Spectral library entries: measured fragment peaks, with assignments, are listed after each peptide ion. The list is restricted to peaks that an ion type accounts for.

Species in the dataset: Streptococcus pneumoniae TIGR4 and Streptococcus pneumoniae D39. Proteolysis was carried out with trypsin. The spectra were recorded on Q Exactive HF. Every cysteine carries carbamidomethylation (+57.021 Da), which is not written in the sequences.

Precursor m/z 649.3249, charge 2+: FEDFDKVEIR
102.055 (rel. 6) <imm E>
120.081 (rel. 100) <imm F>
158.090 (rel. 4) <y1-17>
175.119 (rel. 27) <y1>
235.108 (rel. 13) <DF-28 internal>
249.122 (rel. 53) <a2>
263.101 (rel. 4) <DF internal>
277.117 (rel. 28) <b2>
288.202 (rel. 50) <y2>
380.224 (rel. 4) <y6^2+>
392.145 (rel. 28) <b3>
417.245 (rel. 19) <y3>
453.755 (rel. 11) <y7^2+>
511.261 (rel. 14) <y8^2+>
516.306 (rel. 23) <y4>
566.787 (rel. 6) <y9-18^2+>
644.409 (rel. 38) <y5>
759.438 (rel. 33) <y6>
906.508 (rel. 14) <y7>
1021.537 (rel. 27) <y8>
How sure: confident

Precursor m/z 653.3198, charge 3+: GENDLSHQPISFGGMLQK
147.112 (rel. 12) <y1>
159.076 (rel. 53) <a2>
187.070 (rel. 43) <b2>
225.097 (rel. 40) <SH internal>
230.077 (rel. 20) <ND internal>
242.148 (rel. 22) <LQ internal>
246.091 (rel. 19) <GGM internal>
258.145 (rel. 39) <y2-17>
266.124 (rel. 32) <HQ internal>
275.170 (rel. 27) <y2>
353.156 (rel. 31) <SHQ internal>
359.171 (rel. 12) <GGML internal>
388.255 (rel. 25) <y3>
466.236 (rel. 13) <LSHQ internal>
576.307 (rel. 19) <y5>
581.264 (rel. 16) <b11-17^2+>
633.338 (rel. 75) <y6>
780.396 (rel. 23) <y7>
867.436 (rel. 100) <y8>
881.379 (rel. 51) <b8>
1077.567 (rel. 39) <y10>
How sure: confident

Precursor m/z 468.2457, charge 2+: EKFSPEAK
70.066 (rel. 18) <imm P>
102.055 (rel. 5) <a1>
120.080 (rel. 7) <imm F>
129.101 (rel. 100) <y1-18>
200.140 (rel. 3) <y2-18>
218.149 (rel. 26) <y2>
240.135 (rel. 24) <b2-18>
298.138 (rel. 10) <PEA internal>
347.191 (rel. 3) <y3>
387.202 (rel. 5) <b3-18>
405.213 (rel. 3) <b3>
444.246 (rel. 22) <y4>
474.233 (rel. 4) <b4-18>
531.276 (rel. 10) <y5>
678.347 (rel. 9) <y6>
How sure: confident

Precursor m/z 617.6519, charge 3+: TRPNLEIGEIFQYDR
158.092 (rel. 7) <y1-17>
175.119 (rel. 44) <y1>
212.102 (rel. 11) <PN internal>
241.129 (rel. 12) <b2-17>
258.155 (rel. 9) <b2>
276.134 (rel. 15) <FQ internal>
436.178 (rel. 9) <y3-17>
453.211 (rel. 27) <y3>
469.246 (rel. 21) <b4>
554.339 (rel. 21) <a5>
564.247 (rel. 14) <y4-17>
581.266 (rel. 37) <y4>
582.328 (rel. 32) <b5>
683.382 (rel. 19) <a6>
711.379 (rel. 100) <b6>
728.337 (rel. 89) <y5>
841.428 (rel. 35) <y6>
881.479 (rel. 24) <b8>
970.447 (rel. 11) <y7>
982.523 (rel. 27) <a9>
1010.530 (rel. 71) <b9>
1027.475 (rel. 41) <y8>
How sure: confident

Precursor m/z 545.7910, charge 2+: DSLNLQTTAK
86.097 (rel. 100) <imm L/I>
88.039 (rel. 11) <a1>
129.101 (rel. 11) <y1-18>
147.112 (rel. 13) <y1>
175.071 (rel. 20) <a2>
185.056 (rel. 11) <b2-18>
200.139 (rel. 11) <y2-18>
203.066 (rel. 21) <b2>
218.150 (rel. 11) <y2>
228.136 (rel. 11) <LN internal>
298.140 (rel. 19) <b3-18>
319.199 (rel. 11) <y3>
420.245 (rel. 26) <y4>
530.292 (rel. 10) <y5-18>
531.267 (rel. 9) <y5-17>
548.302 (rel. 19) <y5>
661.391 (rel. 18) <y6>
775.427 (rel. 25) <y7>
How sure: confident